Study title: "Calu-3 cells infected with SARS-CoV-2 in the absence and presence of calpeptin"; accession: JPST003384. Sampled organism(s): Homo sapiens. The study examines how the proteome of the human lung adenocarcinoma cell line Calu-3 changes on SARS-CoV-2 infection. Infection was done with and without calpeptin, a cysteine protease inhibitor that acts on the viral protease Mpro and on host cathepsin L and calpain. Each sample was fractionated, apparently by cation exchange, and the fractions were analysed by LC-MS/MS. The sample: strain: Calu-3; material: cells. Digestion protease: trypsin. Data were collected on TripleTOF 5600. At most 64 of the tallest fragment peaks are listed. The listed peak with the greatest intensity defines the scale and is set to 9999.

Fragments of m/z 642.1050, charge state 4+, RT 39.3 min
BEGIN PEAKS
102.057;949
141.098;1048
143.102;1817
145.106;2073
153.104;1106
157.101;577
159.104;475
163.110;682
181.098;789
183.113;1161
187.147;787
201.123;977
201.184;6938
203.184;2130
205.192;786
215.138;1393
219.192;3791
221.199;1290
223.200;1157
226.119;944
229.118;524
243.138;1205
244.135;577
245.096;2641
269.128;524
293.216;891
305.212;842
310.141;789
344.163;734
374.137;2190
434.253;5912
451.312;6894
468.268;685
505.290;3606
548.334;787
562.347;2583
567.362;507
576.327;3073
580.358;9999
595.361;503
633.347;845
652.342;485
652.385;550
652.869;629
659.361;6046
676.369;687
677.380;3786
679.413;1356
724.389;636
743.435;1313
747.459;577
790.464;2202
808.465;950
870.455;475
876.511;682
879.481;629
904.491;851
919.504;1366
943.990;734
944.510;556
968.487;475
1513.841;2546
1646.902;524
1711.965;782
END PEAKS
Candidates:
  (+304.21)-EAATLEVERPLPM(+15.99)EVEK(+304.21), 0.99
Mods: an iTRAQ 8-plex tag on the N-terminus, oxidation on M13 and an iTRAQ 8-plex tag on K17; Elemental formula: C98[13C]14H189N27[15N]2O36S; Theoretical neutral mass: 2564.3981 Da; Precursor error: -2.8 ppm; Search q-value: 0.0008; Organism: Homo sapiens; Precursor neutral mass: 2564.391 Da; Order not fixed by the main ion series: V7-L11, P12-M13
Identified fragments: 201.12 int(EV-CO), 215.14 int(TL), 229.12 int(EV), 245.10 int(PM(+15.99)), 305.21 tag ion, 374.14 int(PM(+15.99)E), 434.25 b1, 451.31 y1, 505.29 b2, 548.33 a3, 562.35 y2-H2O, 576.33 b3, 580.36 y2, 659.36 b4-H2O, 677.38 b4, 790.46 b5, 808.47 y4, 870.46 b13-H2O^2, 879.48 b13^2, 919.50 b6, 943.99 b14^2, 1513.84 b11, 1646.90 y11